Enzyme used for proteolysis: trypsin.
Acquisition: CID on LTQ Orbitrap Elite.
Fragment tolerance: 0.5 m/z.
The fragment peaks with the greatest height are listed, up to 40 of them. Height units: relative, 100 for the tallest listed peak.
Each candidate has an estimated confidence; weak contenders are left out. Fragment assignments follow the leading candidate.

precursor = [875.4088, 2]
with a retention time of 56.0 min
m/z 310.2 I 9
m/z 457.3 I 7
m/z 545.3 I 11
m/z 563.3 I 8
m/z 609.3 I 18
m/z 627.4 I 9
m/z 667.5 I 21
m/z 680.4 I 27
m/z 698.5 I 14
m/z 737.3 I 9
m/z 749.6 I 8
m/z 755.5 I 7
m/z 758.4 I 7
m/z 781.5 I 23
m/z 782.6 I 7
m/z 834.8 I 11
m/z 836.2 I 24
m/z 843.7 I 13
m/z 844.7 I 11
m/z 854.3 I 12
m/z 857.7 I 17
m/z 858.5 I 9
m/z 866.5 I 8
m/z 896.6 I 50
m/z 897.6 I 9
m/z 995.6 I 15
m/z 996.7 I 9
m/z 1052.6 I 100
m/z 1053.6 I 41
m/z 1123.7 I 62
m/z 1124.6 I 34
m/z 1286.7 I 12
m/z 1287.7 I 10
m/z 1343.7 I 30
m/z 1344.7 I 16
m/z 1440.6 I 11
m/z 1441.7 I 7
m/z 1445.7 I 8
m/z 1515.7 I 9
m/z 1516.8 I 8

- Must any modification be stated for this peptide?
  Yes. Modification entry: oxidation on M2.

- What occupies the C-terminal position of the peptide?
  Lysine, written K.

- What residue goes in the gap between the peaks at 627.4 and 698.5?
  The gap amounts to 71.1; the matching residue is alanine (A) at residue mass 71.0.

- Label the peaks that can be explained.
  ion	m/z
y2	310.2
y3	457.3
y5	667.5
y6	781.5
y7	896.6
y8	995.6
y9	1052.6
y10	1123.7
y11	1286.7
y12	1343.7
y14	1515.7
y14²⁺	758.4
b6	627.4
b7	698.5
b8	755.5
b9	854.3
b14	1440.6
y14-H2O²⁺	749.6
b6-H2O	609.3
b7-H2O	680.4
b8-H2O	737.3
precursor-H2O²⁺	866.5
y6 isotope	782.6
y7 isotope	897.6
y8 isotope	996.7
y9 isotope	1053.6
y10 isotope	1124.6
y11 isotope	1287.7
y12 isotope	1344.7
b14 isotope	1441.7
y14 isotope	1516.8

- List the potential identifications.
  SM[Oxidation]ATGYAGVDNPLFYK
Posterior probability: 99%
Competing matches: none

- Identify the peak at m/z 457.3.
  That peak, m/z 457.3, is y3: the last 3 residues (FYK), charge 1+.

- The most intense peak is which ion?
  Ion: y9. m/z: 1052.6. Corresponds to the last 9 residues (GVDNPLFYK), charge 1+.

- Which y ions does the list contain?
  y2, y3, y5, y6, y7, y8, y9, y10, y11, y12 and y14.

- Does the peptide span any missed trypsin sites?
  There are none.